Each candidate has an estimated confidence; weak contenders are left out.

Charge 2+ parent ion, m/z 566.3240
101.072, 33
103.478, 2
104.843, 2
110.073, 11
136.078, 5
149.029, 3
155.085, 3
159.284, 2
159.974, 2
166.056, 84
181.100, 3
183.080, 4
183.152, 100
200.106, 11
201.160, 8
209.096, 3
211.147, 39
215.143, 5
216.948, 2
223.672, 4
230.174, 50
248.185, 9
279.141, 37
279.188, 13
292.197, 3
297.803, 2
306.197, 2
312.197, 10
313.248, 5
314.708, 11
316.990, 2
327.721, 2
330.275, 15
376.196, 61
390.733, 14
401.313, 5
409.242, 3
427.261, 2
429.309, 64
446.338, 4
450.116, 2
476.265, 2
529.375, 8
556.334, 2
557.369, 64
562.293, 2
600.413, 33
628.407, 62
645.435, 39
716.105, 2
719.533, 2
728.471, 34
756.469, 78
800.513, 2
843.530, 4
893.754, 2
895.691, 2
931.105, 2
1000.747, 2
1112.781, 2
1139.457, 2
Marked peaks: 166.06 [y1 +M(ox)], 279.14 [y2 +I], 376.20 [y3 +P], 429.31 [b2 +K(tmt)A], 557.37 [b3 +Q], 628.41 [b4 +A], 314.71 [b4^2], 756.47 [b5 +Q], 427.26 [b6^2 +P], 215.14 [y2-CH4SO], 312.20 [y3-CH4SO], 306.20 [b4-NH3^2], 330.28 [a1], 401.31 [a2], 529.38 [a3], 600.41 [a4], 728.47 [a5], 183.15 [int. PI-CO], 200.11 [int. AQ], 211.15 [int. PI], 101.07 [Imm-Q], 230.17 [intact tag]
Rank 1: K(tmt)AQAQPIM(ox)
P(correct): 0.75

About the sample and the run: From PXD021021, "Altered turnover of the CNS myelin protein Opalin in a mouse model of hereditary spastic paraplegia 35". The sample under study is from Mus musculus. The digest was prepared with trypsin. Instrument: LTQ Orbitrap Velos. Note that fragments of known charge are reported as if singly charged.